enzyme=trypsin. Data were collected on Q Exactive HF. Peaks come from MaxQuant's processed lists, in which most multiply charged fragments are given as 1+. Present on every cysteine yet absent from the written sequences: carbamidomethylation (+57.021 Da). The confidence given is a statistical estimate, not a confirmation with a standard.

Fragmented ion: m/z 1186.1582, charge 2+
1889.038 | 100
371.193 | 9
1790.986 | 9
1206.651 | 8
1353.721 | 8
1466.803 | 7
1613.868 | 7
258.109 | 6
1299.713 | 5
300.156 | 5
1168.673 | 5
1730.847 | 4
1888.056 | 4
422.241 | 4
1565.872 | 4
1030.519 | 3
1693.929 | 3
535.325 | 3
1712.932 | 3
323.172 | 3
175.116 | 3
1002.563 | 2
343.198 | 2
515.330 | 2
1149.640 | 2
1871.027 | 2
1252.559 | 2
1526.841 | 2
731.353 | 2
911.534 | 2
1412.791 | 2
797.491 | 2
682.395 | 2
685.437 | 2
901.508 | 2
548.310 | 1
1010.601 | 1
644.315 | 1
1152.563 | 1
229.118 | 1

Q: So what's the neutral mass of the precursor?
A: 2370.302 Da; that is (m/z − 1.00728) times 2.

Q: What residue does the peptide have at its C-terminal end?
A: R, arginine.

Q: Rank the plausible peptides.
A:
1. IDAALPPGAVLFGFTSEAVGIAVR (99%)

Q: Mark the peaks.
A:
mz,ion
175.116,y1
515.330,y5
685.437,y7
901.508,y9
1002.563,y10
1206.651,y12
1353.721,y13
1466.803,y14
1565.872,y15
1693.929,y17
1790.986,y18
229.118,b2
300.156,b3
371.193,b4
343.198,a4
258.109,int DAA
323.172,int PPGA
422.241,int PPGAV
535.325,int PPGAVL

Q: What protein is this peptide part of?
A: Octanoyltransferase LipM (lipM, A0ABY3YV98), residues 68 to 91.

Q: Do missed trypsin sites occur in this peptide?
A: None.

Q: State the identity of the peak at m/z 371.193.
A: m/z 371.193 corresponds to b4, i.e. the first 4 residues (IDAA), charge 1+.